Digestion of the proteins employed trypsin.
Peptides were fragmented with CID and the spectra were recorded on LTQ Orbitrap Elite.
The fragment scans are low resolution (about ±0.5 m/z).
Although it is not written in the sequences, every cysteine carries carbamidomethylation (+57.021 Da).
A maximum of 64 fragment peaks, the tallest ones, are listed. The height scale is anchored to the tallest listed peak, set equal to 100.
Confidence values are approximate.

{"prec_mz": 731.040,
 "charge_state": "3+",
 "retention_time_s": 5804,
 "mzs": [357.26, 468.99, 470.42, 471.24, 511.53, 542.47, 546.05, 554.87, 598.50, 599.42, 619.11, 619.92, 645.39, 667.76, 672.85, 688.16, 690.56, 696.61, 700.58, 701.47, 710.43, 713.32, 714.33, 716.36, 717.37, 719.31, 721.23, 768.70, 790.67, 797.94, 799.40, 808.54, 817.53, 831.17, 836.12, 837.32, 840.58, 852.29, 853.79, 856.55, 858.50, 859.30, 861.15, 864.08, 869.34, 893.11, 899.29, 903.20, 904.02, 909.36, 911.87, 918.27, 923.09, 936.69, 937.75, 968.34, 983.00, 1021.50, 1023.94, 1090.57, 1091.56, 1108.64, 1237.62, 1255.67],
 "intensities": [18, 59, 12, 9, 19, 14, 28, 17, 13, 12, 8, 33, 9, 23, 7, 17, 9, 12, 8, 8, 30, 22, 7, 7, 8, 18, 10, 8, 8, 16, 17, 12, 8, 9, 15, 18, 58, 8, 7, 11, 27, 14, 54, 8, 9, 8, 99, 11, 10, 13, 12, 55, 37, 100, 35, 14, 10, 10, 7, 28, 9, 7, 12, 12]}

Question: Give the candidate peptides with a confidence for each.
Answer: CNPVQGAMYSFPQIQLPLK (firm)

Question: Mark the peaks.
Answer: y8 = 936.69, y8(2+) = 468.99, b16(2+) = 918.27, y15(2+) = 861.15, y8 13C = 937.75, b7-NH3 = 710.43, b10-H2O = 1090.57, b8 = 858.50, y11(2+) or b12-H2O(2+) = 667.76, b9(2+) = 511.53, y3 = 357.26, b10(2+) = 554.87, y9(2+) = 542.47, b8 13C = 859.30, y5 = 598.50, y4 = 470.42, b11-H2O = 1237.62, b11 = 1255.67, b9 = 1021.50, b10-H2O 13C = 1091.56, y13(2+) = 768.70, b10 = 1108.64

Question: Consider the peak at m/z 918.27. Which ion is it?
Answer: At m/z 918.27 the ion is b16(2+), which denotes the first 16 residues (CNPVQGAMYSFPQIQL), charge 2+.

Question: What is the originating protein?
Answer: Alanine aminotransferase 1 (Gpt, Q8QZR5), residues 405 to 423.

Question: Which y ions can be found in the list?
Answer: y3, y4, y5, y8, y9, y13 and y15.

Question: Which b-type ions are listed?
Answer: b8, b9, b10, b11 and b16.